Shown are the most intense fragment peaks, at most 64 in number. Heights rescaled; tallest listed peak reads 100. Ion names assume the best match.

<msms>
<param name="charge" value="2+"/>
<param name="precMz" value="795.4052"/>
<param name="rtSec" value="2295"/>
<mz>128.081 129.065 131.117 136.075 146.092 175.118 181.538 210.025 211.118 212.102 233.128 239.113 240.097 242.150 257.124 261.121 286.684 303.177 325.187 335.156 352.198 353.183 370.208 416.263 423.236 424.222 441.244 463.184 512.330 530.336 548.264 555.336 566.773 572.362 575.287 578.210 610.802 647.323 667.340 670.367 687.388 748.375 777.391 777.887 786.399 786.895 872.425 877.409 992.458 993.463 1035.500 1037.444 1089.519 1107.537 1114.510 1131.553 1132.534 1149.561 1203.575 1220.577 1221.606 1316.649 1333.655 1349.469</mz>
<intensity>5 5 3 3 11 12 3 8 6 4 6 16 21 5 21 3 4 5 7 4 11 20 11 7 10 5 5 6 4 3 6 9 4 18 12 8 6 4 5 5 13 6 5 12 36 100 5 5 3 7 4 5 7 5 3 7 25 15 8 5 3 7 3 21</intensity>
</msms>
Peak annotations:
- 175.118: y1 +R
- 303.177: y2 +Q
- 572.362: y4 +LR
- 687.388: y5 +D
- 1149.561: y9
- 575.287: y9^2
- 610.802: y10^2 +A
- 667.340: y11^2 +L
- 257.124: b2 +QQ
- 370.208: b3 +L
- 441.244: b4 +A
- 555.336: y4-NH3
- 670.367: y5-NH3
- 872.425: y7-NH3
- 1132.534: y9-NH3
- 566.773: y9-NH3^2
- 1203.575: y10-NH3
- 1316.649: y11-NH3
- 239.113: b2-H2O
- 240.097: b2-NH3
- 352.198: b3-H2O
- 353.183: b3-NH3
- 423.236: b4-H2O
- 424.222: b4-NH3
- 1114.510: b10-NH3
- 786.399: parent-H2O^2
- 786.895: parent-NH3^2
- 233.128: int PY-CO
- 242.150: int QL
- 261.121: int PY
- 463.184: int PYSD
- 578.210: int PYSDD
- 136.075: imm. Y
Top candidate: QQLAPYSDDLRQR
How sure: secure, 99%
Could also be: none in contention
PTMs: none | Formula: C67H108N22O23 | Monoisotopic mass: 1588.7958 Da | Mass error: +0.0 ppm | Matched intensity: 70% | Protein match: Apolipoprotein A-I (APOA1, P15497) | Location: 184-196 | Species: Bos taurus | Observed mass: 1588.796 Da | Residues the ladder does not order: P5-D8, L10-R11

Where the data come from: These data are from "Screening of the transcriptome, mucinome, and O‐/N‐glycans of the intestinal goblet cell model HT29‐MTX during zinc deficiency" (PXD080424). The sample derives from Homo sapiens. The sample was digested using trypsin. MS/MS on Orbitrap Eclipse, fragmentation by HCD.